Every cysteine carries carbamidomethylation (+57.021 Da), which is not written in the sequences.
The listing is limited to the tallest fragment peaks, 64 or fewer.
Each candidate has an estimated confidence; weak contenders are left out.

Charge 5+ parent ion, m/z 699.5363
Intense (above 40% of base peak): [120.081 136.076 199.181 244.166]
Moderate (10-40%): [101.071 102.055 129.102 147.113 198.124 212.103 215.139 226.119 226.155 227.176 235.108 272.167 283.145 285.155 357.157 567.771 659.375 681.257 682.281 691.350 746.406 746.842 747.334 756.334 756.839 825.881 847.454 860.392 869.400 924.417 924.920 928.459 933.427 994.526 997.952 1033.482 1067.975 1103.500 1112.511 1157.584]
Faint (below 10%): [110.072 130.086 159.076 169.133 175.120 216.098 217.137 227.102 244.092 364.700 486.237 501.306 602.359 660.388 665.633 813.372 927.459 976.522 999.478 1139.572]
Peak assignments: y1 at 147.113; y2 at 244.166; y5 at 501.306; y6 at 602.359; y7 at 659.375; y8 at 746.406; y9 at 847.454; y10 at 994.526; y11 at 1157.584; b2 at 227.176; b13++ at 746.842; b15++ at 825.881; b16++ at 869.400; b17++ at 933.427; b18++ at 997.952; b18+++ at 665.633; b19++ at 1033.482; b21++ at 1112.511; y1-H2O at 129.102; y1-NH3 at 130.086; y2-H2O at 226.155; y8-H2O++ at 364.700; y10-H2O at 976.522; y11-H2O at 1139.572; b16-H2O++ at 860.392; b17-H2O++ at 924.417; b17-NH3++ at 924.920; b20-H2O++ at 1067.975; b21-H2O++ at 1103.500; a2 at 199.181; int. AS at 159.076; int. SQ at 216.098; int. NE at 244.092; imm Q at 101.071; imm E at 102.055; imm H at 110.072; imm F at 120.081; imm Y at 136.076
Match: LLNEASTTHHCVETGSQEASAIYFTSGTSGLPK
Confidence: 0.99
Also possible: none in contention
Molecular formula: C149H233N41O54S | Matched intensity: 71% | Residues whose order the peaks leave open: N3-E13, T14-G15, S20-A21, S29-L31

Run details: The sample is from Homo sapiens. Sample details: material: liver tissue; method: LC-MS/MS, Q Exactive HF. Proteolysis: trypsin. Tandem mass spectra were obtained by HCD.